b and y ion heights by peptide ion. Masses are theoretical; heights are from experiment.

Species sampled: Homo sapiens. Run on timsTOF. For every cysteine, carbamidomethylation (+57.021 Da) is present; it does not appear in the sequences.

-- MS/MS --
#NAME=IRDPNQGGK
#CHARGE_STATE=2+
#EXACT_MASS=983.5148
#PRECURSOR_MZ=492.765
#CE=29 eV
  peak_mz abundance     label
-----------------------------
  204.134       137        y2
  261.156       453        y3
  270.192       186        b2
  385.219       563        b3
  389.214       263        y4
  482.272       296        b4
  503.257       156        y5
  596.315       999        b5
  600.310       793        y6
  715.337       453        y7
  724.374       396        b6
  781.395       809        b7
  838.417       290        b8
  871.438        40        y8

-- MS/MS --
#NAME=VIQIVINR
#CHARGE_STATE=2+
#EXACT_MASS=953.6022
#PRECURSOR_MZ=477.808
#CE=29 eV
  peak_mz abundance     label
-----------------------------
  289.162       165        y2
  341.218       384        b3
  402.246       512        y3
  454.302       265        b4
  501.314       712        y4
  614.398       999        y5
  742.457       959        y6
  855.541       206        y7

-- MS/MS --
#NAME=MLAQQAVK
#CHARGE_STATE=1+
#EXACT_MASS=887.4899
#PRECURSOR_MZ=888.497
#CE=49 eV
  peak_mz abundance     label
-----------------------------
  317.218       353        y3
  444.228       327        b4
  445.277       517        y4
  573.336       594        y5
  643.323       999        b6
  644.373       594        y6
  742.392       586        b7

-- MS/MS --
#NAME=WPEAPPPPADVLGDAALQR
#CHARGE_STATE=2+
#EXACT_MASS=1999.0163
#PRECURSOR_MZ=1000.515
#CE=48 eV
  peak_mz abundance     label
-----------------------------
  413.182       300        b3
  484.219       527        b4
  558.336       772        y5
  581.272       454        b5
  872.430       999        b8
 1419.759       363       y14

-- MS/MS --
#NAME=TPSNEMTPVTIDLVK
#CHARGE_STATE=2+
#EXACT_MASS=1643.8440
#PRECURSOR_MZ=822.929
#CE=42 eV
  peak_mz abundance     label
-----------------------------
  359.265       658        y3
  400.183       999        b4
  474.292       689        y4
  529.225       379        b5
  587.376       434        y5
  660.266       701        b6
  688.424       236        y6
  761.313       211        b7
  884.545       490        y8
  957.435       124        b9
  985.593       472        y9
 1058.482       329       b10
 1116.633       292       y10
 1245.676       348       y11
 1446.751       379       y13

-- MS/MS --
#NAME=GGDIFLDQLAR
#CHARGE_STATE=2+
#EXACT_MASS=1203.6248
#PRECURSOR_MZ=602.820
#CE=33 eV
  peak_mz abundance     label
-----------------------------
  230.077       382        b3
  246.156       387        y2
  343.161       478        b4
  487.299       306        y4
  490.230       359        b5
  602.326       497        y5
  603.314       253        b6
  715.410       999        y6
  846.399       163        b8
  862.478       841        y7
  975.562       244        y8

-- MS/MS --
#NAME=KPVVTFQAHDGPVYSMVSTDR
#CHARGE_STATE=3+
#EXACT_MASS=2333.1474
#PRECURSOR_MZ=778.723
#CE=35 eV
  peak_mz abundance     label
-----------------------------
  424.292       341        b4
  478.226       348        y4
  525.340       582        b5
  562.298       563   b10(2+)
  577.294       392        y5
  590.809       999   b11(2+)
  672.408       158        b6
  688.870       322   b13(2+)
  708.334       519        y6
  732.333       613   y13(2+)
  767.851       392   y14(2+)
  795.367       474        y7
  800.466       322        b7
  831.881       436   y15(2+)
  871.504        63        b8
  879.438       822   b16(2+)
  905.415       386   y16(2+)
  955.939       557   y17(2+)
  958.430       563        y8
 1005.473       563   y18(2+)
 1057.498       455        y9
 1103.533       430   y20(2+)
 1154.551       215       y10
 1211.573       228       y11
 1326.599        57       y12

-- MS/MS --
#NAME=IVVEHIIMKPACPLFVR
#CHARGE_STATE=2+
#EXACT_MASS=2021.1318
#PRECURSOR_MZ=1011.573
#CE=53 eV
  peak_mz abundance     label
-----------------------------
  421.256       391        y3
  578.330       349        b5
  631.393       361        y5
  691.414       999        b6
  804.498       698        b7
  935.538       373        b8
  959.513       343        y8
 1063.633       325        b9
 1087.608       325        y9
 1160.686        78       b10
 1218.649       120       y10

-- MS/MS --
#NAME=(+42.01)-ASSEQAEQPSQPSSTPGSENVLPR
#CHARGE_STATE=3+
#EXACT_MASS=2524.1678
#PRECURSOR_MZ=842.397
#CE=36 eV
  peak_mz abundance     label
-----------------------------
  598.367       827        y5
  616.257       877        b6
  670.844       558   y13(2+)
  826.916       999   y16(2+)
  968.516       398        y9
 1055.014       460   y20(2+)
 1340.680       190       y13

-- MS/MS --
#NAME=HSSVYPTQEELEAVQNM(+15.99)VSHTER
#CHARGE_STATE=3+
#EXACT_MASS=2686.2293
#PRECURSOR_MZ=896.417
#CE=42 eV
  peak_mz abundance     label
-----------------------------
  312.130       617        b3
  411.199       650        b4
  542.268       447        y4
  559.256       357    y9(2+)
  574.262       975        b5
  579.757       999   b10(2+)
  629.300       366        y5
  700.820       528   b12(2+)
  708.830       634   y12(2+)
  728.369       495        y6
  736.339       195   b13(2+)
  785.873       674   b14(2+)
  829.894       804   y14(2+)
  875.404       162        y7
  900.421       309        b8
  980.441       406   b17(2+)
  989.447       146        y8
 1057.495       853   y18(2+)
 1117.505       479        y9
 1139.026       658   y19(2+)
 1158.506        73       b10
 1216.574       203       y10
 1232.076       536   y21(2+)
 1257.066       325   b22(2+)